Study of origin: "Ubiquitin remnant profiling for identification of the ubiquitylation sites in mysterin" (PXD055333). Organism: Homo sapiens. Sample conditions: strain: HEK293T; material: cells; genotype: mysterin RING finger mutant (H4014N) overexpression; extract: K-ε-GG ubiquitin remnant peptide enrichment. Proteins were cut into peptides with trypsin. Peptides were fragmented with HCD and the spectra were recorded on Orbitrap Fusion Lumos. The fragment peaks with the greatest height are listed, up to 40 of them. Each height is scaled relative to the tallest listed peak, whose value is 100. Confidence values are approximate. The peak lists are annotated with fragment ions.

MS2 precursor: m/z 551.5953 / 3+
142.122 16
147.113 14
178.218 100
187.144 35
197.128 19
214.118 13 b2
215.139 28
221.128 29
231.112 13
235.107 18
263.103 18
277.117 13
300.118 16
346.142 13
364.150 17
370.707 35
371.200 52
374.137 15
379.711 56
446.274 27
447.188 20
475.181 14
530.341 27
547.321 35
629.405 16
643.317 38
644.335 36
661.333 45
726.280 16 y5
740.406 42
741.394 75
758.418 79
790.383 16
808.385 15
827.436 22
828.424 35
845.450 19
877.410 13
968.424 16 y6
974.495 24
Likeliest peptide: VNISDGVK[GG]DEFC[Carbamidomethyl]R
Chance of being right: 0.90
Competing matches: none in contention
Elemental formula: C68H109N21O25S; Share of listed intensity explained: 4%; Bond coverage: 3 of 12; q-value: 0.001; Source protein: S1 RNA-binding domain-containing protein 1 (SRBD1, Q8N5C6); Position in protein: 452-464; Measured neutral mass: 1651.764 Da